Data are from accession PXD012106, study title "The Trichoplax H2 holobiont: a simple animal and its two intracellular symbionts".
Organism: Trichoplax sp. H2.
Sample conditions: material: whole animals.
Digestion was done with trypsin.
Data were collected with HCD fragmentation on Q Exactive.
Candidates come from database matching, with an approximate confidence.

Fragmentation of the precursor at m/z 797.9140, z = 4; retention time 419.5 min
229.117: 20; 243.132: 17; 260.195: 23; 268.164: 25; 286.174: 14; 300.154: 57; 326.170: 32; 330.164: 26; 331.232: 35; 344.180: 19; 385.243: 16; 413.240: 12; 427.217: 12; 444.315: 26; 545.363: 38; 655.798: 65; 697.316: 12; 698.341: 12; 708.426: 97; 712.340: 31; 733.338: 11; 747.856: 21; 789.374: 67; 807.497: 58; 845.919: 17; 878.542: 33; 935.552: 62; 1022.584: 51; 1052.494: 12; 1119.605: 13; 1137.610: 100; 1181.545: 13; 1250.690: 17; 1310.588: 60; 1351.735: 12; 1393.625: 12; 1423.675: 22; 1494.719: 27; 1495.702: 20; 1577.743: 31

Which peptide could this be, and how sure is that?
  LADLMEEHLEELATIETLDSGAVYTLALK, 0.99

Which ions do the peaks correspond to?
1137.610 → y(11)
708.426 → y(6)
789.374 → b(14)-18(2+)
655.798 → b(11)(2+)
935.552 → y(9)
1310.588 → b(11)
807.497 → y(7)
300.154 → b(3)
1022.584 → y(10)
545.363 → y(5)
331.232 → y(3)
326.170 → internal TIE-18
712.340 → b(12)(2+)
1577.743 → b(14)-18
1494.719 → b(13)
444.315 → y(4)
330.164 → internal TLD
268.164 → internal LAT-18
260.195 → y(2)
1423.675 → b(12)
747.856 → b(13)(2+)
229.117 → internal DL
344.180 → internal TIE
845.919 → b(15)-18(2+)
1250.690 → y(12)
243.132 → internal LE
385.243 → a(4)
286.174 → internal LAT
1181.545 → b(10)
1119.605 → y(11)-18
413.240 → b(4)
1052.494 → b(9)
1351.735 → y(13)

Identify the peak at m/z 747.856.
That peak, m/z 747.856, is b(13)(2+): the first 13 residues (LADLMEEHLEELA), charge 2+.

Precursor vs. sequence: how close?
The calculated m/z is 797.9125, so the error is +1.8 ppm.

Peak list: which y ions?
y2, y3, y4, y5, y6, y7, y9, y10, y11, y12 and y13.